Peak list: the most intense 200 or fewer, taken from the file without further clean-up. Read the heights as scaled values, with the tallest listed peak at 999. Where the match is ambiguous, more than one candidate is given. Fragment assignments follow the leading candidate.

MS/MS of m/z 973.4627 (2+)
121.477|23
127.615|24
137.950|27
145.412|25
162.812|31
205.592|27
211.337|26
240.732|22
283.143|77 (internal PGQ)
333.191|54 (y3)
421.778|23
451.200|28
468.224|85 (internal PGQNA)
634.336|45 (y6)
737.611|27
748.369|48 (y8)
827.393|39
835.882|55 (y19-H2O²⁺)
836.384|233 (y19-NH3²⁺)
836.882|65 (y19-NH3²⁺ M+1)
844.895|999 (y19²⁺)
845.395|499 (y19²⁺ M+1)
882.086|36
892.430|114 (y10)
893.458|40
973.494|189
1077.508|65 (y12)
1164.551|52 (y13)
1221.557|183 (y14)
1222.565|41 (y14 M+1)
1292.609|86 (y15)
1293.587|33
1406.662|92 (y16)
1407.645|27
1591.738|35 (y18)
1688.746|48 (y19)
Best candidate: SGIPGQNAGSGQGSGGPGFTGR
Chance of being right: 0.99
Other possibilities: nothing close
Calculated mass: 1944.9038 Da
Error: +3.6 ppm
Cleavages seen: 11 of 21
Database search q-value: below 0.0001
Protein: Af2391 predicted (DEACI_1023, A0A8S0X3Y9)
Position in protein: 44-65

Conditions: The material is from Acididesulfobacillus acetoxydans. Recorded for this sample: strain: DSM 29876; material: cells; medium: anoxic basal medium with glycerol and yeast extract; time: mid-exponential phase; treatment: sulfate as electron acceptor (20 mM sulfate). Digested with trypsin. Spectra were acquired by HCD fragmentation; the instrument was Orbitrap Exploris 480.